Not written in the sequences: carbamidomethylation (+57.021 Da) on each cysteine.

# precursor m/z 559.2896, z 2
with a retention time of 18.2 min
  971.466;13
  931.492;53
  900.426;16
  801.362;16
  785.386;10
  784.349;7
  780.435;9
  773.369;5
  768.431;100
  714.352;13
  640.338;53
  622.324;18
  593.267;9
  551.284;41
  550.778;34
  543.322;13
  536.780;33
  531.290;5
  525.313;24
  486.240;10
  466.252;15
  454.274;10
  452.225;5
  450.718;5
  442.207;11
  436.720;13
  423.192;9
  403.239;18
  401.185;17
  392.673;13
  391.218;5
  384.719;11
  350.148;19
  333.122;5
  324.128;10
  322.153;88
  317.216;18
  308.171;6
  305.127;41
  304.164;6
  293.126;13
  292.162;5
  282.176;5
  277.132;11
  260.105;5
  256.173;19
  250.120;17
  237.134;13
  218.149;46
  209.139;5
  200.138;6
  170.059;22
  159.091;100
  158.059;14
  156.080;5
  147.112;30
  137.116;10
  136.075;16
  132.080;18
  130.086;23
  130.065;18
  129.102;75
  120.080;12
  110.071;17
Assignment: WYKDAHVAK
Posterior probability: 99%
Calculated mass: 1116.5716 Da; Precursor error: -6.2 ppm; Explained intensity: 73%; Protein: eIF5-mimic protein 2 (BZW1, Q7L1Q6); Precursor neutral mass: 1116.565 Da; Stretches of unproven order: none
Ion assignments: y1 +K 147.112 | y2 +A 218.149 | y3 +V 317.216 | y4 +H 454.274 | y5 +A 525.313 | y6 +D 640.338 | y7 +K 768.431 | y7^2 384.719 | y8 +Y 931.492 | y8^2 466.252 | b2 +WY 350.148 | b4 +KD 593.267 | b6 +AH 801.362 | b6^2 401.185 | b7 +V 900.426 | b7^2 450.718 | b8 +A 971.466 | b8^2 486.240 | y1-H2O 129.102 | y1-NH3 130.086 | y2-H2O 200.138 | y6-H2O 622.324 | b6-NH3^2 392.673 | b7-NH3^2 442.207 | a2 322.153 | a6 773.369 | prec-NH3^2 550.778 | int. HV-CO 209.139 | int. HV 237.134 | int. YK 292.162 | int. AHV 308.171 | int. DAH 324.128 | int. KDAH 452.225 | imm(H) 110.071 | imm(Y) 136.075 | imm(W) 159.091 | prec-NH3^2 13C 551.284

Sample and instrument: The sample originates from Homo sapiens. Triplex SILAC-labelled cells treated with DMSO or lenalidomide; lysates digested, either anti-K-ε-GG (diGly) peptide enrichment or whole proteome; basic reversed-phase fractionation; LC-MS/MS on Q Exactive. Sample details: extract: whole proteome; method: triplex SILAC (light/medium/heavy), basic reversed-phase fractionation, Q Exactive; silac mix: light lenalidomide 1 uM, medium lenalidomide 10 uM, heavy DMSO; fraction: 23. Protein digestion was performed with trypsin. Fragment ions were generated by HCD.